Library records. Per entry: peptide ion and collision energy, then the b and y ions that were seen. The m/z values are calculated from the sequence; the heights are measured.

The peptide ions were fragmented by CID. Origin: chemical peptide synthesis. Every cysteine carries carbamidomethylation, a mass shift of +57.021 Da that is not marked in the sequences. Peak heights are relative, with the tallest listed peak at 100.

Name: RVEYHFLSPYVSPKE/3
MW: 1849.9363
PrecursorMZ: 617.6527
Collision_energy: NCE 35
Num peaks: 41
187.108 1 y3++
193.113 1 b3++
256.177 2 b2
276.155 8 y2
280.158 1 y5++
343.174 88 b5++
373.208 24 y3
385.219 26 b3
410.216 21 y7++
416.709 96 b6++
453.732 8 y8++
460.240 23 y4
473.251 55 b7++
510.274 2 y9++
516.767 69 b8++
548.283 29 b4
559.309 14 y5
565.293 8 b9++
583.808 6 y10++
646.825 41 b10++
652.338 4 y11++
685.342 79 b5
696.359 42 b11++
722.372 18 y6
733.869 32 y12++
739.875 57 b12++
788.401 5 b13++
798.391 1 y13++
819.425 100 y7
832.410 13 b6
847.925 2 y14++
852.449 14 b14++
906.457 86 y8
945.494 19 b7
1019.541 42 y9
1032.526 23 b8
1166.609 15 y10
1292.642 1 b10
1303.668 1 y11
1391.711 1 b11
1478.743 1 b12

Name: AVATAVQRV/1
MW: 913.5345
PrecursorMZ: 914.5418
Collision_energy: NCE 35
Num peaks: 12
274.187 4 y2
343.198 13 b4
402.246 11 y3
414.235 30 b5
501.314 8 y4
513.303 23 b6
572.352 16 y5
641.362 6 b7
673.399 11 y6
744.436 8 y7
797.463 100 b8
843.505 2 y8

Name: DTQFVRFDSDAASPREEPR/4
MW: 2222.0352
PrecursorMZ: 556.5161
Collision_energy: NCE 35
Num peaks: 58
175.119 1 y1
201.111 1 y3++
217.082 4 b2
229.458 1 y5+++
261.808 1 y6+++
272.172 7 y2
314.498 1 y8+++
338.177 1 y9+++
345.140 2 b3
374.193 2 b6++
376.520 1 y10+++
392.209 1 y6++
401.214 1 y3
405.530 1 y11+++
435.725 2 y7++
443.872 1 y12+++
447.727 1 b7++
471.244 6 y8++
492.209 5 b4
505.241 4 b8++
506.762 7 y9++
530.257 3 y4
544.929 28 y14+++
564.276 3 y10++
565.269 2 b15+++
577.952 36 y15+++
591.277 3 b5
606.270 2 b10++
607.792 18 y11++
608.283 18 b16+++
626.975 100 y16+++
641.789 2 b11++
651.298 2 b17+++
665.305 7 y12++
677.307 1 b12++
683.648 1 b18+++
686.358 1 y5
703.343 1 y18+++
720.823 1 b13++
738.839 8 y13++
747.378 1 b6
769.350 1 b14++
783.411 1 y6
816.890 1 y14++
866.424 1 y15++
870.443 1 y7
894.447 1 b7
939.958 1 y16++
941.480 1 y8
976.443 1 b17++
1003.988 1 y17++
1009.474 1 b8
1012.517 1 y9
1024.969 1 b18++
1054.511 1 y18++
1096.506 1 b9
1211.533 1 b10
1282.570 1 b11

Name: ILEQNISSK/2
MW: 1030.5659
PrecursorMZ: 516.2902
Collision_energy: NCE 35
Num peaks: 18
147.113 1 y1
217.634 1 y4++
227.175 43 b2
234.145 1 y2
274.656 1 y5++
321.177 34 y3
338.685 1 y6++
356.218 8 b3
434.261 7 y4
484.277 5 b4
548.304 17 y5
598.320 4 b5
676.362 36 y6
711.404 10 b6
798.436 3 b7
805.405 100 y7
885.468 2 b8
918.489 22 y8

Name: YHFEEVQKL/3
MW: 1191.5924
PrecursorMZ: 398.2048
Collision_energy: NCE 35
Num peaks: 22
132.102 7 y1
194.631 4 y3++
244.166 15 y4++
260.197 8 y2
289.124 10 b4++
301.130 8 b2
308.687 2 y5++
353.645 31 b5++
373.208 1 y6++
388.255 100 y3
403.179 15 b6++
446.742 3 y7++
448.198 3 b3
467.209 6 b7++
487.324 35 y4
515.272 1 y8++
531.256 20 b8++
577.241 14 b4
616.366 5 y5
706.283 37 b5
805.352 3 b6
933.410 3 b7

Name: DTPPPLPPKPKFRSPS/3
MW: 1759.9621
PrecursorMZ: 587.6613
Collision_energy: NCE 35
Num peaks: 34
203.103 1 y2
217.082 3 b2
290.135 2 y3
297.156 1 y5++
314.135 1 b3
361.203 1 y6++
409.730 4 y7++
411.187 3 b4
446.236 1 y4
473.777 35 y8++
520.792 13 b10++
570.830 29 y10++
584.840 1 b11++
593.304 1 y5
621.324 3 b6
627.372 2 y11++
658.374 1 b12++
675.898 45 y12++
718.377 1 b7
721.399 2 y6
724.425 100 y13++
736.425 1 b13++
772.951 72 y14++
779.941 2 b14++
815.430 1 b8
818.452 45 y7
823.475 1 y15++
828.467 3 b15++
943.525 1 b9
946.547 4 y8
1040.578 1 b10
1043.600 1 y9
1140.652 1 y10
1315.741 1 b12

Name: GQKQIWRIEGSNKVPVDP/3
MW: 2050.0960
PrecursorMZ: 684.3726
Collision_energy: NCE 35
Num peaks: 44
231.098 6 y2
278.166 1 b5++
314.182 2 b3
330.166 2 y3
371.206 1 b6++
427.219 19 y4
428.232 4 y8++
442.241 4 b4
449.256 2 b7++
505.798 4 b8++
521.264 3 y10++
526.287 3 y5
555.325 4 b5
570.320 14 b9++
577.806 3 y11++
598.830 11 b10++
642.346 6 b11++
654.382 7 y6
655.857 7 y12++
699.368 6 b12++
741.404 3 b6
748.896 7 y13++
763.415 11 b13++
768.425 2 y7
805.438 14 y14++
812.950 42 b14++
855.457 9 y8
861.476 7 b15++
869.468 25 y15++
897.505 5 b7
911.010 56 b16++
912.479 18 y9
933.515 14 y16++
968.524 100 b17++
997.545 1 y17++
1010.589 2 b8
1041.521 1 y10
1139.632 2 b9
1154.605 1 y11
1196.653 1 b10
1283.686 1 b11
1397.728 1 b12
1496.786 1 y13
1624.892 1 b14